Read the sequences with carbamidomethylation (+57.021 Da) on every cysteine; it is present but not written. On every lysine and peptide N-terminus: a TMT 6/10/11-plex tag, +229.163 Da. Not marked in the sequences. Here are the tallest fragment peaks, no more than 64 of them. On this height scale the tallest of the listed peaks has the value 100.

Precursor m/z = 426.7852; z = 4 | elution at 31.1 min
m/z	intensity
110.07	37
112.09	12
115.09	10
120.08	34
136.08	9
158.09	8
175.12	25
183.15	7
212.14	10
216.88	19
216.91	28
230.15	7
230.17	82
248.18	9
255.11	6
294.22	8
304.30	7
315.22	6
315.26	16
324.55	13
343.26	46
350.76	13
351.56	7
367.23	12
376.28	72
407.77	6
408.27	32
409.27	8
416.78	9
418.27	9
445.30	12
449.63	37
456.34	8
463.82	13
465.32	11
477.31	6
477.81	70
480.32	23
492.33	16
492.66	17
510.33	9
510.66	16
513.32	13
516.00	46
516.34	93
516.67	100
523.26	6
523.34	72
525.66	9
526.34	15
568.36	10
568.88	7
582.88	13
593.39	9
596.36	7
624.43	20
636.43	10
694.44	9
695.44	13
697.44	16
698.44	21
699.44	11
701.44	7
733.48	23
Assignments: 376.28 y1 +K, 523.34 y2 +F, 636.43 y3 +L, 733.48 y4 +P, 445.30 y5++ +R, 294.22 b1++ +K, 350.76 b2++ +I, 408.27 b3++ +D, 324.55 b4+++ +R, 477.81 b4-NH3++, 526.34 b5-NH3++, 582.88 b6-NH3++, 112.09 Imm-R-NH3, 120.08 Imm-F, 230.17 cleaved tag
Sequences that fit:
- KIDRPLFK (0.99)
Molecular formula: C72[13C]12H141N16[15N]3O17; Precursor mass error: +3.0 ppm; Share of listed intensity explained: 36%; Source protein: tRNA 4-demethylwyosine synthase (AdoMet-dependent) (Tyw1, A0ABZ3NNP0); Measured neutral mass: 1703.112 Da

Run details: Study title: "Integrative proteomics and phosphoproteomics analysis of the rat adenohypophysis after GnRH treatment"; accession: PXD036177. Sample origin: Rattus norvegicus. Experimental condition: material: adenohypophysis; multiplexed conditions: negative control and GnRH (gonadorelin) treated. Enzymatic digestion was performed using trypsin. MS/MS on Q Exactive HF, fragmentation by HCD.